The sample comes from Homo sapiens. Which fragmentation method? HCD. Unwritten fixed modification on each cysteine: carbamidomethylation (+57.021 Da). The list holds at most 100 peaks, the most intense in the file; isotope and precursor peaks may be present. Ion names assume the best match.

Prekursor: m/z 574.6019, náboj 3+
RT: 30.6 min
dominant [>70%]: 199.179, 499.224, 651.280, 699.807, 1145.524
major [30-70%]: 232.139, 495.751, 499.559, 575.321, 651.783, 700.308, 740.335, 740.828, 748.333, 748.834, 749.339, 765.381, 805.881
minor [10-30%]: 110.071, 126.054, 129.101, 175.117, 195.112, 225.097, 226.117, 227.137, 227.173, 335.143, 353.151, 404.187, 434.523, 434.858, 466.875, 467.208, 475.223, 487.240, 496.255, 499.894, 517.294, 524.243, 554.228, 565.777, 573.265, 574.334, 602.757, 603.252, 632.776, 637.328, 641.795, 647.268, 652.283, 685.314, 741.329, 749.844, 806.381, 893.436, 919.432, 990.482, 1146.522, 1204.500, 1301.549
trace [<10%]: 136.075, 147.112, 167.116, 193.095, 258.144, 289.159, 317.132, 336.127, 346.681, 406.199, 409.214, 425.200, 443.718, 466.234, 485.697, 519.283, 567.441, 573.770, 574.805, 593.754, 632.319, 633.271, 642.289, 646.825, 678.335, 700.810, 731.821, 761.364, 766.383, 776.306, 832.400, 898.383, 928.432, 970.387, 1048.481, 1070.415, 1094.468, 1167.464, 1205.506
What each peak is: 651.280 [y13++], 499.224 [y15+++], 699.807 [y14++], 651.783 [y13++ isotope], 749.339 [y15++ 2nd isotope], 232.139 [y2], 499.559 [y15+++ isotope], 700.308 [y14++ isotope], 748.333 [y15++], 748.834 [y15++ isotope], 466.875 [y14+++], 602.757 [y12++], 554.228 [y11++], 110.071 [H immonium], 749.844 [y15++ 3rd isotope], 467.208 [y14+++ isotope], 404.187 [y4], 499.894 [y15+++ 2nd isotope], 647.268 [y7], 1301.549 [y13], 652.283 [y13++ 2nd isotope], 1204.500 [y12], 227.137 [b2], 175.117 [y1], 776.306 [y8], 700.810 [y14++ 2nd isotope], 970.387 [y10], 485.697 [y10++], 593.754 [y12-H2O++], 1205.506 [y12 isotope]
Candidate sequences:
1. (ac)-ALPPPPHGHEGADGDGR (0.99)
Mods: acetylation on the N-terminus | Formula: C73H108N24O25 | Precursor mass error: -4.6 ppm | Species: Homo sapiens | Order taken from the database: A1-L2, G8-H9, G11-D13, G14-D15